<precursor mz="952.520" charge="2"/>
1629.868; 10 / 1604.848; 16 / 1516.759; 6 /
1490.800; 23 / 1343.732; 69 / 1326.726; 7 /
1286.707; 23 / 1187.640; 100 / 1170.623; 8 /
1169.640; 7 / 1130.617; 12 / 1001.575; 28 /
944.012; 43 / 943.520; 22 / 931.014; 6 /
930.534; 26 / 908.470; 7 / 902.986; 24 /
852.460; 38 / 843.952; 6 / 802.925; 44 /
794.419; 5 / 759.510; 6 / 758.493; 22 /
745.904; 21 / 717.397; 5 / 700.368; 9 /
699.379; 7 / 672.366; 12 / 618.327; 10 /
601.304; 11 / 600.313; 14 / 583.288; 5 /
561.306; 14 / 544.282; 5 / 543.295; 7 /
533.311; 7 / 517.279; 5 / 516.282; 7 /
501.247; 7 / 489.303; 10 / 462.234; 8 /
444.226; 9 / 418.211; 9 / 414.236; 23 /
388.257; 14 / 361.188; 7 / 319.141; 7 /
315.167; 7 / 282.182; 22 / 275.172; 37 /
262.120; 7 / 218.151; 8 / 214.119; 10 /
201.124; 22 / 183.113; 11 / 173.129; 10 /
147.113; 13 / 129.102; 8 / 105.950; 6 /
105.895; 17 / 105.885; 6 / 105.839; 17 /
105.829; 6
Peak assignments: y1 +K at 147.113 | y2 +A at 218.151 | y3 +G at 275.172 | y4 +I at 388.257 | y5 +T at 489.303 | y7 +RL at 758.493 | y9 +GD at 930.534 | y10 +A at 1001.575 | y11 +E at 1130.617 | y12 +G at 1187.640 | y13 +V at 1286.707 | y14 +G at 1343.732 | y14(2+) at 672.366 | y15 +F at 1490.800 | y15(2+) at 745.904 | y16 +N at 1604.848 | y16(2+) at 802.925 | y17(2+) +V at 852.460 | y18(2+) +T at 902.986 | b2 +VT at 201.124 | b4 +VN at 414.236 | b5 +F at 561.306 | b6 +G at 618.327 | b7 +V at 717.397 | b16 at 1629.868 | b17(2+) +G at 843.952 | y1-18 at 129.102 | y12-18 at 1169.640 | y12-17 at 1170.623 | y16-17(2+) at 794.419 | b2-18 at 183.113 | b3-18 at 282.182 | b5-18 at 543.295 | b5-17 at 544.282 | b6-18 at 600.313 | b6-17 at 601.304 | b7-18 at 699.379 | b7-17 at 700.368 | a2 at 173.129 | a5 at 533.311 | parent-18(2+) at 943.520 | parent-17(2+) at 944.012 | internal VN at 214.119 | internal NF at 262.120 | internal TVN at 315.167 | internal NFG at 319.141 | internal VNF at 361.188 | internal VNFG at 418.211 | internal TVNF at 462.234
Plausible peptides:
* VTVNFGVGEAGDRLTIGAK 99%
Chemical formula: C83H138N24O27
Matched intensity: 88%
Bond coverage: 16 of 18
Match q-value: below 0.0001
Protein: Large ribosomal subunit protein uL5 (rpl5, Q6LXE0)
Measured neutral mass: 1903.025 Da
Residues the ladder does not order: G11-D12, R13-L14

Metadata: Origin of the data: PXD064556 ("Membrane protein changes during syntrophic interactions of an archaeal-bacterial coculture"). The study covers Nitratidesulfovibrio vulgaris str. Hildenborough and Methanococcus maripaludis S2. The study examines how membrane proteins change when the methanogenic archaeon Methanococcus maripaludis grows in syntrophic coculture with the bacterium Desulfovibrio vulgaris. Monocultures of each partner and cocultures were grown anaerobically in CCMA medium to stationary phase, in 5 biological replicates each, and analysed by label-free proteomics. The proteins underwent trypsin digestion. Instrument: Orbitrap Exploris 480; fragmentation: HCD.